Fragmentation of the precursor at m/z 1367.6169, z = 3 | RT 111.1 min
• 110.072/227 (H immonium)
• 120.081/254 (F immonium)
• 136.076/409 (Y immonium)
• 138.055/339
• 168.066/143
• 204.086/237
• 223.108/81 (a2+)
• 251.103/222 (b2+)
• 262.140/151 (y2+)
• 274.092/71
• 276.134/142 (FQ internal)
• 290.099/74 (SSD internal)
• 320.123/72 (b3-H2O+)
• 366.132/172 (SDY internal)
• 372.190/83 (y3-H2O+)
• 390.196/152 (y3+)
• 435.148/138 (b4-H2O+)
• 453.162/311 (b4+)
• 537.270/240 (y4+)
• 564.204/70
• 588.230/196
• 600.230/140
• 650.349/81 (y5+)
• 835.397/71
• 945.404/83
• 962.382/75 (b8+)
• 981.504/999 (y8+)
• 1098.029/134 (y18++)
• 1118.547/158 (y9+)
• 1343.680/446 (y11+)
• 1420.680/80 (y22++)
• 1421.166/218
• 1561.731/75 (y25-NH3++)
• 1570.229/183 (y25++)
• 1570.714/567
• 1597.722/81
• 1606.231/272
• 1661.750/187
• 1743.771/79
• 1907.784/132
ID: YSSDYFQAPSDYRYYPYQSFQTPQHPSFLFQDK (confidence 0.90)
Formula: C193H254N44O57; Calculated mass: 4099.8329 Da; Mass error: -1.0 ppm; Cleavages seen: 12 of 32; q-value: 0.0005; Protein: Galectin-3-binding protein (LGALS3BP, Q08380); Position in protein: 442-474; Protein's organism: Homo sapiens; Neutral mass: 4099.829 Da; Order not fixed by the main ion series: Y1-S2, S3-D4, Y5-A8, P9-D11, Y12-Y15, P16-T22, P23-Q24, P26-F28, D32-K33

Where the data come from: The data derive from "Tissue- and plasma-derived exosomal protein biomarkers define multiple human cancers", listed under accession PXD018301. The study covers Homo sapiens and Mus musculus. Sample details: material: exosomes from cell culture supernatant; extract: sequential ultracentrifugation, tryptic digest. Protease for the digest: trypsin. Peptide fragmentation: HCD.